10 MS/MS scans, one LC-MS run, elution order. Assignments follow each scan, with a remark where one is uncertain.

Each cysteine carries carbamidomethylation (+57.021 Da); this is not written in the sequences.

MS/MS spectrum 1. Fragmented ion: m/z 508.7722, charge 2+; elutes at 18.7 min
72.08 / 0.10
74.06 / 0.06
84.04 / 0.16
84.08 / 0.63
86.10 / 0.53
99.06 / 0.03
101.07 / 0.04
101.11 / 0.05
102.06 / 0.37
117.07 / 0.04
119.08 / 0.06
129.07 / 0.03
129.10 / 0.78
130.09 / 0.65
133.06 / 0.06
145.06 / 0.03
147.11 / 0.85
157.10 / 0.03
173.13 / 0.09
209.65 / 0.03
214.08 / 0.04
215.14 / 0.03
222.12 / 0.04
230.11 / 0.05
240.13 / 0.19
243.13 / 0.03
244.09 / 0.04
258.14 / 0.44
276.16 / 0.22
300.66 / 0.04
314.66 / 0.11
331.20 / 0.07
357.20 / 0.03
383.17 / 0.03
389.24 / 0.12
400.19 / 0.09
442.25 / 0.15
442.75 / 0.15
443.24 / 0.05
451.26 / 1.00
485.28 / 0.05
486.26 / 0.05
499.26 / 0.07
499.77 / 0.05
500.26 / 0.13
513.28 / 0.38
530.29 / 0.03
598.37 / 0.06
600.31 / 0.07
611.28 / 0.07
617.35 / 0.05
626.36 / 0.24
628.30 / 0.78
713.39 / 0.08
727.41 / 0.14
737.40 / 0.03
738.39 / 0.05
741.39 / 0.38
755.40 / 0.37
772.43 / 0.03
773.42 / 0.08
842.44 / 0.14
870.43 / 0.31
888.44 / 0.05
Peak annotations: y1 +K at 147.11 | y2 +E at 276.16 | y3 +I at 389.24 | y5 +VE at 617.35 | y7++ +QR at 451.26 | b2 +N(+0.98)Q at 244.09 | b3 +R at 400.19 | b4 +V at 499.26 | b5 +E at 628.30 | b5++ at 314.66 | b6 +I at 741.39 | b7 +E at 870.43 | y1-H2O at 129.10 | y1-NH3 at 130.09 | y2-H2O at 258.14 | y7-H2O++ at 442.25 | y7-NH3++ at 442.75 | b3-NH3 at 383.17 | b5-NH3 at 611.28 | a5 at 600.31 | a6 at 713.39 | a7 at 842.44 | p-H2O++ at 499.77 | p-NH3++ at 500.26 | internal-EI-CO at 215.14 | internal-EI at 243.13 | internal-QRVE at 513.28 | imm. V at 72.08 | imm. E-H2O at 84.04 | imm. K-NH3 at 84.08 | imm. L/I at 86.10 | imm. Q at 101.07 | imm. K at 101.11 | imm. E at 102.06
Interpretation: N(+0.98)QRVEIEK
Probability correct: 98%

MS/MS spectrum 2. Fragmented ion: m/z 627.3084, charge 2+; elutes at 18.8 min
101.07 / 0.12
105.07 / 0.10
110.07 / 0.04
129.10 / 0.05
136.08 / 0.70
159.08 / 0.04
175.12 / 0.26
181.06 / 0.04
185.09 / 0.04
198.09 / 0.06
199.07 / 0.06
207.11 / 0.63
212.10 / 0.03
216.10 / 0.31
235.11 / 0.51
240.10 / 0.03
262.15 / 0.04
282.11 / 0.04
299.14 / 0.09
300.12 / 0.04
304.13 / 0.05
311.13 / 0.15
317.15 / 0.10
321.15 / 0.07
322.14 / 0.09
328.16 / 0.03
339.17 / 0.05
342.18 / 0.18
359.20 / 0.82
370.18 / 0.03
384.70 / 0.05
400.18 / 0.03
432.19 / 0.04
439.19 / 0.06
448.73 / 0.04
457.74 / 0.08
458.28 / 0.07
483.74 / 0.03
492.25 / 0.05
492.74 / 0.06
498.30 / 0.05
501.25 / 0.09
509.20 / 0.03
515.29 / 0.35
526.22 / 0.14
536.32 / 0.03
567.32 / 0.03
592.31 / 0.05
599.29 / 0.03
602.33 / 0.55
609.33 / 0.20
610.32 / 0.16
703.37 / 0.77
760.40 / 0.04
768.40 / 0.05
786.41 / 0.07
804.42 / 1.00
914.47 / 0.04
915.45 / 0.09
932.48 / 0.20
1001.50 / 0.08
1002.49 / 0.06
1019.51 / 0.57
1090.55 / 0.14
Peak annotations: y1 +R at 175.12 | y2 +S at 262.15 | y3 +P at 359.20 | y4 +V at 458.28 | y5 +G at 515.29 | y6 +S at 602.33 | y7 +T at 703.37 | y8 +T at 804.42 | y9 +Q at 932.48 | y10 +S at 1019.51 | y11 +A at 1090.55 | b2 +YA at 235.11 | b3 +S at 322.14 | y3-NH3 at 342.18 | y8-H2O at 786.41 | y9-H2O at 914.47 | y9-NH3 at 915.45 | y9-H2O++ at 457.74 | y10-H2O at 1001.50 | y10-NH3 at 1002.49 | y10-H2O++ at 501.25 | b3-H2O at 304.13 | b4-H2O at 432.19 | a2 at 207.11 | internal-AS at 159.08 | internal-PS at 185.09 | internal-SQ-H2O at 198.09 | internal-SQ at 216.10 | internal-SQT-H2O at 299.14 | internal-SQT at 317.15 | imm. Q at 101.07 | imm. Y at 136.08
Interpretation: YASQTTSGVPSR
Probability correct: 75%
Not ruled out: other (prob. 25%)

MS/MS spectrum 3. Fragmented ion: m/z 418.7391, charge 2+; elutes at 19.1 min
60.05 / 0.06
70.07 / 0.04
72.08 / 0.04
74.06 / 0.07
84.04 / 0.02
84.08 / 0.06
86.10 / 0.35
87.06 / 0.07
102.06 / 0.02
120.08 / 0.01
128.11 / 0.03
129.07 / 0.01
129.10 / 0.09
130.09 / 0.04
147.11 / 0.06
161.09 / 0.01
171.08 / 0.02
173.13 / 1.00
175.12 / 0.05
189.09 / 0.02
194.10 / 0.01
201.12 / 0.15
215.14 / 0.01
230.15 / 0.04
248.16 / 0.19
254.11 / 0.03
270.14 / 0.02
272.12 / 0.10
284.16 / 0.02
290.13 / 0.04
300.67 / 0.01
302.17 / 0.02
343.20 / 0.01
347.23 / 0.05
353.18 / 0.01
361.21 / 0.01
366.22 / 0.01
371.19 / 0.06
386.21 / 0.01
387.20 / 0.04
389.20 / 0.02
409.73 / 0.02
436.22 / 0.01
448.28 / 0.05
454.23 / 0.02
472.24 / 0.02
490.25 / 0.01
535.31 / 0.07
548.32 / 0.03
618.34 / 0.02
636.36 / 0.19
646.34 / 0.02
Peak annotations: y1 +K at 147.11 | y2 +T at 248.16 | y3 +V at 347.23 | y4 +T at 448.28 | y5 +S at 535.31 | y6 +T at 636.36 | b2 +SL at 201.12 | b3 +T at 302.17 | b4 +S at 389.20 | b5 +T at 490.25 | y1-H2O at 129.10 | y1-NH3 at 130.09 | y2-H2O at 230.15 | y6-H2O at 618.34 | y7-H2O++ at 366.22 | b3-H2O at 284.16 | b4-H2O at 371.19 | b5-H2O at 472.24 | a1 at 60.05 | a2 at 173.13 | a4 at 361.21 | p-H2O++ at 409.73 | internal-TS-CO at 161.09 | internal-TS-H2O at 171.08 | internal-TS at 189.09 | internal-LT at 215.14 | internal-TST-H2O at 272.12 | internal-TST at 290.13 | imm. V at 72.08 | imm. T at 74.06 | imm. K-NH3 at 84.08 | imm. L/I at 86.10
Interpretation: SLTSTVTK
Probability correct: 99%

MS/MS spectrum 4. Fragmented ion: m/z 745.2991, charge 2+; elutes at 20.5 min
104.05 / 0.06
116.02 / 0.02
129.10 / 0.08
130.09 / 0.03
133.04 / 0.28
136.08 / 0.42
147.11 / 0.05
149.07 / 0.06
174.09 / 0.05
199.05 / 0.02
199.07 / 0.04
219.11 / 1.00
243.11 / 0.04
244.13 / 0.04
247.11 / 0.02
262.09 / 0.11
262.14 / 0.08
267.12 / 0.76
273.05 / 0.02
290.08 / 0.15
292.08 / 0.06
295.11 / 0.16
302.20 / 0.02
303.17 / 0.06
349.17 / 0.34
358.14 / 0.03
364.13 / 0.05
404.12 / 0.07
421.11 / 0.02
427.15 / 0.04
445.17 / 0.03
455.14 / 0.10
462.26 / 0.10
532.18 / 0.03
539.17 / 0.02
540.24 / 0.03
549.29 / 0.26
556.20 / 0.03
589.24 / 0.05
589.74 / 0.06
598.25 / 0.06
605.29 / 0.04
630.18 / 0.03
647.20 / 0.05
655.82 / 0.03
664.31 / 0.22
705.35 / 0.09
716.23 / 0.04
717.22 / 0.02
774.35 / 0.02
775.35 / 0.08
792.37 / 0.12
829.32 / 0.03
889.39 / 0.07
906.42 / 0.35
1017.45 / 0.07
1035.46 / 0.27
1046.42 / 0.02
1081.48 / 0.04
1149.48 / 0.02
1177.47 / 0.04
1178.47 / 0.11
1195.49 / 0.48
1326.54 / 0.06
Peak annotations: y1 +K at 147.11 | y2 +S(+27.99) at 262.14 | y3 +S at 349.17 | y4 +I at 462.26 | y5 +S at 549.29 | y6 +D at 664.31 | y7 +Q at 792.37 | y8 +N at 906.42 | y9 +E at 1035.46 | y10 +C at 1195.49 | y10++ at 598.25 | y11 +M at 1326.54 | b2 +YM at 295.11 | b3 +C at 455.14 | y1-H2O at 129.10 | y1-NH3 at 130.09 | y2-H2O at 244.13 | y7-NH3 at 775.35 | y8-NH3 at 889.39 | y9-H2O at 1017.45 | y10-H2O at 1177.47 | y10-NH3 at 1178.47 | y10-H2O++ at 589.24 | y10-NH3++ at 589.74 | a2 at 267.12 | internal-NQ at 243.11 | internal-CE-CO at 262.09 | internal-CE at 290.08 | internal-MC at 292.08 | internal-NQD at 358.14 | internal-CEN at 404.12 | internal-NQDS at 445.17 | internal-CENQ at 532.18 | imm. M at 104.05 | imm. C(cam) at 133.04 | imm. Y at 136.08
Interpretation: YMCENQDSISS(+27.99)K
Probability correct: 90%

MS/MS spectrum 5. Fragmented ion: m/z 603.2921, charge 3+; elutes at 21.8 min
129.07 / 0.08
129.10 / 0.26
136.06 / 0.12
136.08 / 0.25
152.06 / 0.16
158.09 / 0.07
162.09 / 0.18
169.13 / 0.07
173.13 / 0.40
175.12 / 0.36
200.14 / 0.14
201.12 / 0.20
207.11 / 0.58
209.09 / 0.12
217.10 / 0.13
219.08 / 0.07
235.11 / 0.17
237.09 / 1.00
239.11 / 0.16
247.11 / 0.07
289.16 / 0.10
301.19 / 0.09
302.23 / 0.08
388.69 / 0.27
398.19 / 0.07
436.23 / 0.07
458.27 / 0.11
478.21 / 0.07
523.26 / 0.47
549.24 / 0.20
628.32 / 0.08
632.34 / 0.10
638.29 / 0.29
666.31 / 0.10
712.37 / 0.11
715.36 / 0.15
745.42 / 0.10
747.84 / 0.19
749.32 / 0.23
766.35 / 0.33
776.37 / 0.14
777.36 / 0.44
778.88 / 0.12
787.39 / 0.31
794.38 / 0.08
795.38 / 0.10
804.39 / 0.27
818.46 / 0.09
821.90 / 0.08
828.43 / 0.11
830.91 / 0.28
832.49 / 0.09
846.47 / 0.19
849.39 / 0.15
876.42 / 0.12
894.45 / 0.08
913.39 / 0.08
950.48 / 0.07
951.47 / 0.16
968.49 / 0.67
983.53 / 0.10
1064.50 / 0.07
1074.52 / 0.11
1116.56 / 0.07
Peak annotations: y1 +R at 175.12 | y6 at 632.34 | y7 +L at 745.42 | y8 +T at 846.47 | y9 +H at 983.53 | y12++ +GNT at 628.32 | y14++ +SS at 715.36 | y16++ +GS at 787.39 | y17++ +S at 830.91 | b2 +FS at 235.11 | y1-NH3 at 158.09 | y16-NH3++ at 778.88 | y17-H2O++ at 821.90 | b2-H2O at 217.10 | a2 at 207.11
Interpretation: FSGSSSGNTHTLTIS(+27.99)GAR
Probability correct: 55%
Not ruled out: FSGSSSGNTHTLT(+27.99)ISGAR (prob. 30%); other (prob. 15%)

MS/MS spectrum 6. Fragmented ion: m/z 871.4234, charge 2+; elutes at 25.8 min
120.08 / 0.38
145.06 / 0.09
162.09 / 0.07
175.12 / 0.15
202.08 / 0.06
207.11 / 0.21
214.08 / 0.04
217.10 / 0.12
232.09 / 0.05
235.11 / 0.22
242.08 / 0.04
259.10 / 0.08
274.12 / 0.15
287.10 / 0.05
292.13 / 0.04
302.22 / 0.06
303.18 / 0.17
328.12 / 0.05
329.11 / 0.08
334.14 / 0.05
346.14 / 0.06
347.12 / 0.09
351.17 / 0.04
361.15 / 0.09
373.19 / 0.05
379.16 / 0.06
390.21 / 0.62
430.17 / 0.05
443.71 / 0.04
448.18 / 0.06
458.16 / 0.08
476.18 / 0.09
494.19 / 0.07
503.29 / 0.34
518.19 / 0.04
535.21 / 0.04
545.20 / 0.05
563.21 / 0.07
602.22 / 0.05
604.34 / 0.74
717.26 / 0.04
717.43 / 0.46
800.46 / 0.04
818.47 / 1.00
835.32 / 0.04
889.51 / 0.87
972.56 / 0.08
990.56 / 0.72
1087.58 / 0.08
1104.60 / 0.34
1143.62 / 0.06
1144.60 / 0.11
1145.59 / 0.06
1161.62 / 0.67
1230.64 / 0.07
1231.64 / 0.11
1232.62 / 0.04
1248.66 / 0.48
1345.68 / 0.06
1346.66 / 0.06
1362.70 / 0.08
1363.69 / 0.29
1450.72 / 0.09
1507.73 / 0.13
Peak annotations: y1 +R at 175.12 | y3 +GA at 303.18 | y4 +S at 390.21 | y5 +I at 503.29 | y6 +T at 604.34 | y7 +L at 717.43 | y8 +T at 818.47 | y9 +A at 889.51 | y10 +T at 990.56 | y11 +N at 1104.60 | y12 +G at 1161.62 | y13 +S at 1248.66 | y14 +N(+0.98) at 1363.69 | y15 +S at 1450.72 | y16 +G at 1507.73 | b2 +FS at 235.11 | b3 +G at 292.13 | b4 +S at 379.16 | b5 +N(+0.98) at 494.19 | y4-NH3 at 373.19 | y8-H2O at 800.46 | y11-NH3 at 1087.58 | y12-H2O at 1143.62 | y12-NH3 at 1144.60 | y13-H2O at 1230.64 | y14-NH3 at 1346.66 | b2-H2O at 217.10 | b3-H2O at 274.12 | b4-H2O at 361.15 | b5-H2O at 476.18 | b6-H2O at 563.21 | b9-H2O at 835.32 | a2 at 207.11 | a4 at 351.17 | internal-SG at 145.06 | internal-SGS-H2O at 214.08 | internal-SGS at 232.09 | internal-SGN at 259.10 | internal-SGSN(+0.98) at 347.12 | imm. F at 120.08 | y13-H2O iso1 at 1231.64
Interpretation: FSGSN(+0.98)SGNTATLTISGAR
Probability correct: 99%

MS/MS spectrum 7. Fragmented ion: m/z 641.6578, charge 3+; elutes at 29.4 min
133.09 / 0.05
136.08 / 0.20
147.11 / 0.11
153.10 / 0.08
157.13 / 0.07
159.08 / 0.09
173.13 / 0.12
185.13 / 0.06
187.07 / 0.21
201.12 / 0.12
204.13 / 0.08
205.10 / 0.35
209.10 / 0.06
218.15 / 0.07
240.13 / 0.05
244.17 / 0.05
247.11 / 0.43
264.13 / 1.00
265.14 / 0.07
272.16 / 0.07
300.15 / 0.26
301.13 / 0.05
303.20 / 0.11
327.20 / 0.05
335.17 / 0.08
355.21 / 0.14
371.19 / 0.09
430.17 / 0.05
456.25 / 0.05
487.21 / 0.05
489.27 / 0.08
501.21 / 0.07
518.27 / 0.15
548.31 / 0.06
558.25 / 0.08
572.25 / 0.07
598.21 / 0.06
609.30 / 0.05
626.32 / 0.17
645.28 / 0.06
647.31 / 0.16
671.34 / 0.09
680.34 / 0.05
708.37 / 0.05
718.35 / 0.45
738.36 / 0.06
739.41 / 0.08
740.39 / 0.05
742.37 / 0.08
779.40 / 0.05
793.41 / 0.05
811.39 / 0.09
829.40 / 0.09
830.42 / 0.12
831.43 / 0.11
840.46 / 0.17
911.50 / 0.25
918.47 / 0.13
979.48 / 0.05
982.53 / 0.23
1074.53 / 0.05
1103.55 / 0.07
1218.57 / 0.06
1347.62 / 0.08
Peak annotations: no ion series assigned
Interpretation: no confident match

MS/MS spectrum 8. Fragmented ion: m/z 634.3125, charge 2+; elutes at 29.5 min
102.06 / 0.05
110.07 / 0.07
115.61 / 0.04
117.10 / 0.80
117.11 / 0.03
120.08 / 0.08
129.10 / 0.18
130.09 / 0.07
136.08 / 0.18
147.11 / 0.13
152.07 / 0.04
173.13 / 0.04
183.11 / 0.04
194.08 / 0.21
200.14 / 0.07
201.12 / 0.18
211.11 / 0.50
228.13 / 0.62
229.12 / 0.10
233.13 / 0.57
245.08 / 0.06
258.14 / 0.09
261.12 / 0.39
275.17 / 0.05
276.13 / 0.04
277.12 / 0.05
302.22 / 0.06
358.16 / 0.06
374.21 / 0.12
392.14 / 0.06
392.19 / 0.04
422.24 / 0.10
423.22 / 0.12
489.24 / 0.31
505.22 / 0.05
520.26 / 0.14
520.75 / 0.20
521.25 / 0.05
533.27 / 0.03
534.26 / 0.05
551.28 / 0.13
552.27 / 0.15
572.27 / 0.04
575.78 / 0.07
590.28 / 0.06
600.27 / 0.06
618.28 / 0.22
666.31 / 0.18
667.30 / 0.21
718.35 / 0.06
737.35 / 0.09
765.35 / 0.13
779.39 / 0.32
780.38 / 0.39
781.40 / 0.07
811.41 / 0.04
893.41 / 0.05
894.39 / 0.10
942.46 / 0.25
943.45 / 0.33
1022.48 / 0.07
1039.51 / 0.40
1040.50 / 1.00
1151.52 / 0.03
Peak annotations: y1 +K at 147.11 | y3 +FQ(+0.98) at 423.22 | y4 +E at 552.27 | y5 +D at 667.30 | y6 +L at 780.38 | y7 +Y at 943.45 | y8 +P at 1040.50 | y8++ at 520.75 | b2 +VQ at 228.13 | y1-H2O at 129.10 | y1-NH3 at 130.09 | y2-H2O at 258.14 | y4-H2O at 534.26 | y8-H2O at 1022.48 | y9-NH3 at 1151.52 | y9-H2O++ at 575.78 | b2-NH3 at 211.11 | a2 at 200.14 | internal-PY-CO at 233.13 | internal-DE at 245.08 | internal-PY at 261.12 | internal-EF at 277.12 | internal-LDE at 358.16 | internal-PYL at 374.21 | internal-YLD at 392.19 | internal-PYLD at 489.24 | internal-PYLDE at 618.28 | internal-PYLDEF at 765.35 | imm. E at 102.06 | imm. F at 120.08 | imm. Y at 136.08
Interpretation: VQPYLDEFQ(+0.98)K
Probability correct: 35%
Not ruled out: other (prob. 65%)

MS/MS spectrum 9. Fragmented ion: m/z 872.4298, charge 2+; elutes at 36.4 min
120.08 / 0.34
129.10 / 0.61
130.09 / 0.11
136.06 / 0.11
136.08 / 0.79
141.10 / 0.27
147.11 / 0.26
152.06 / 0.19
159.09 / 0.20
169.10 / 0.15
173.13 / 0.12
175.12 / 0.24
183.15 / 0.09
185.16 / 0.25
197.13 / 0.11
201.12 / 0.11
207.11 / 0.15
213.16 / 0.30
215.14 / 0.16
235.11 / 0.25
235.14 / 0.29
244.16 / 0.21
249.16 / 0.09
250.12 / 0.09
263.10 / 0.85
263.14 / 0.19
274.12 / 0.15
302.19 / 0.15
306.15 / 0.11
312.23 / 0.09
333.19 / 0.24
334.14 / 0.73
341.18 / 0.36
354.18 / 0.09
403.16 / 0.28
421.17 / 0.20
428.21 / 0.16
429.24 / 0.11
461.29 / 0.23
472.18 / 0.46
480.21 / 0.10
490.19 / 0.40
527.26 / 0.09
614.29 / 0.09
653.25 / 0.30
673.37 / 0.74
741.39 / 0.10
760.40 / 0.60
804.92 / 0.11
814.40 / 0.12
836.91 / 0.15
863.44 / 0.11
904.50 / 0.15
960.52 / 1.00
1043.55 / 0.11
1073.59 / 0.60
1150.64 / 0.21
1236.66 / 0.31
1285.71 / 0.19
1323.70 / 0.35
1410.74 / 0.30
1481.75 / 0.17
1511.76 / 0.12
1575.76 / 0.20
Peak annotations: y1 +K at 147.11 | y2 +W at 333.19 | y3 +K at 461.29 | y5 +PD at 673.37 | y6 +S at 760.40 | y8 +SL at 960.52 | y9 +L at 1073.59 | y10 +Y at 1236.66 | y11 +S at 1323.70 | y12 +S at 1410.74 | y13 +A at 1481.75 | y13++ at 741.39 | b2 +(+27.99)-YA at 263.10 | b3 +A at 334.14 | b4 +S at 421.17 | y1-H2O at 129.10 | y1-NH3 at 130.09 | b4-H2O at 403.16 | b5-H2O at 490.19 | b6-H2O at 653.25 | a2 at 235.11 | a3 at 306.15 | internal-LS-CO at 173.13 | internal-LS at 201.12 | internal-PDK at 341.18 | internal-SPDK at 428.21 | internal-PDKW at 527.26 | imm. Y at 136.08 | imm. W at 159.09
Interpretation: (+27.99)-YAASSYLSLSPDKWK
Probability correct: 85%
Not ruled out: other (prob. 15%)

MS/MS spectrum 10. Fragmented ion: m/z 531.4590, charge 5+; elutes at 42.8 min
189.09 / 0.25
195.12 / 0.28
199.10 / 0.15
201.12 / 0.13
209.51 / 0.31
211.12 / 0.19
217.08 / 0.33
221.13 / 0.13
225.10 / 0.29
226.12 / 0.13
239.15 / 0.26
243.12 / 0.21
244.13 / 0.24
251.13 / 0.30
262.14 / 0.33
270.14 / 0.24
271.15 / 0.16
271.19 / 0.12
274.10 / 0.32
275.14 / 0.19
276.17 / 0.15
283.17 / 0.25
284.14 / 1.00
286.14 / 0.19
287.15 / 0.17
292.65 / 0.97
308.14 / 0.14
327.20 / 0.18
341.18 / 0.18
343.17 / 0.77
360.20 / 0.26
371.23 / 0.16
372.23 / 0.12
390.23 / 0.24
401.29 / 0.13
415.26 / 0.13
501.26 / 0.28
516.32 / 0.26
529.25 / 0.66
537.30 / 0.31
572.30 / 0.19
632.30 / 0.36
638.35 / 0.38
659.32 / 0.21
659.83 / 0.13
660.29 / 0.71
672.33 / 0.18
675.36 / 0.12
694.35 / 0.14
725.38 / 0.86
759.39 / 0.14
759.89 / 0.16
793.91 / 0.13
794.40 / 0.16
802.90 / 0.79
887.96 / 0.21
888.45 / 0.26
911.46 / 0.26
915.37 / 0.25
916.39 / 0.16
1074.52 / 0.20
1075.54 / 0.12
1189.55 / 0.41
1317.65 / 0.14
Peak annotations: no ion series assigned
Interpretation: unknown

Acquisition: Species: Ursus arctos arctos. Plasma proteomics of wild subadult Scandinavian brown bears sampled during hibernation (winter) and in the active state (summer). Paired winter and summer samples from the same bears allow identification of proteins linked to hibernation physiology. Recorded for this sample: material: blood plasma (EDTA); extract: 50K MWCO filter permeate. Digestion: trypsin. For these measurements the instrument was Q Exactive HF and fragmentation was done by HCD.